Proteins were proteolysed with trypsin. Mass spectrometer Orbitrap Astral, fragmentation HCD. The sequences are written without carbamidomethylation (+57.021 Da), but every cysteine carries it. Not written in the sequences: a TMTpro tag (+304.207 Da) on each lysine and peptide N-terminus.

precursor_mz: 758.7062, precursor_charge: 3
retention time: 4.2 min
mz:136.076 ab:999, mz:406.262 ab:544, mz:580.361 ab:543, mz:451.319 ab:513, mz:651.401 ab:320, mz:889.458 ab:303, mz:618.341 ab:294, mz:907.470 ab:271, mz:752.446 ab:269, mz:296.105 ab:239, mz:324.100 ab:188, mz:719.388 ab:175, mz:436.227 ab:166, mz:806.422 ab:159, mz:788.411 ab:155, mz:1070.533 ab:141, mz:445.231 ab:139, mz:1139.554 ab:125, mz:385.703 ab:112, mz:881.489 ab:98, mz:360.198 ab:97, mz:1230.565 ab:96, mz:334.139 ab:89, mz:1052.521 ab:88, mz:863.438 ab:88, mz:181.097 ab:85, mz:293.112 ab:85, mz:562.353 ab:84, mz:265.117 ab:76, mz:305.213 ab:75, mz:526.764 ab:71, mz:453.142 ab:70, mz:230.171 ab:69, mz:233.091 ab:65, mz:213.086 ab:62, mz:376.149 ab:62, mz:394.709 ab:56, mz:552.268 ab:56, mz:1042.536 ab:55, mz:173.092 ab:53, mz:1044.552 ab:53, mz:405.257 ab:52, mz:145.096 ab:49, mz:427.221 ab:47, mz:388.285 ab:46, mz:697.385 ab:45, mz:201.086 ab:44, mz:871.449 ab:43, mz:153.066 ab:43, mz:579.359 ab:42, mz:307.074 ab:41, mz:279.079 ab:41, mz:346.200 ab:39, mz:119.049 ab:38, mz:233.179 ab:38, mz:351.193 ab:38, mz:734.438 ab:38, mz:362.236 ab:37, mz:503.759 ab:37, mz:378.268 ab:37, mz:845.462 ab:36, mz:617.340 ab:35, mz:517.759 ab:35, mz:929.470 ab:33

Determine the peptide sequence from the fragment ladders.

For the precursor at m/z 758.7062 in charge state 3+, the neutral mass is 2273.097 Da.

From a start of water plus a proton (19.018), the y ions read from the C-terminal end:
y1 451.319: +432.301 = K(+304.21)
y2 580.361: +129.042 = E
y3 651.401: +71.040 = A
y4 752.446: +101.045 = T
y5 881.489: +129.043 = E
y6 1044.552: +163.063 = Y
Spacing between the final y ion and MH+: 1229.55 = an unread stretch

b series (read from the N-terminus; start 1.007, a proton):
b1 406.262: +405.255 = T with the terminal +304.21
b3 618.341: +212.079 = perhaps D + P (order unknown)
b4 719.388: +101.047 = T
b5 806.422: +87.034 = S
b6 907.470: +101.048 = T
b7 1070.533: +163.063 = Y
b8 1230.565: +160.032 = C(+57.02)

Result: T<212.079>TSTYCYETAEK, incomplete where a mass is shown.

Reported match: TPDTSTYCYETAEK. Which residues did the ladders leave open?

212.079 = PD (calculated 212.080)
Its calculated mass is 2273.102 Da, and the precursor gives 2273.097.

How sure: 99%
Ions assigned: 136.076: imm. Y, 145.096: internal TA-CO, 173.092: internal TA, 201.086: internal AE, 213.086: internal PD, 265.117: internal TY, 293.112: internal YE, 296.105: internal YC-CO, 305.213: whole tag, 324.100: internal YC, 378.268: a1, 406.262: b1, 451.319: y1, 453.142: internal CYE, 562.353: y2-H2O, 580.361: y2, 618.341: b3, 651.401: y3, 719.388: b4, 734.438: y4-H2O, 752.446: y4, 788.411: b5-H2O, 806.422: b5, 881.489: y5, 889.458: b6-H2O, 907.470: b6, 1042.536: a7, 1044.552: y6, 1052.521: b7-H2O, 1070.533: b7, 1230.565: b8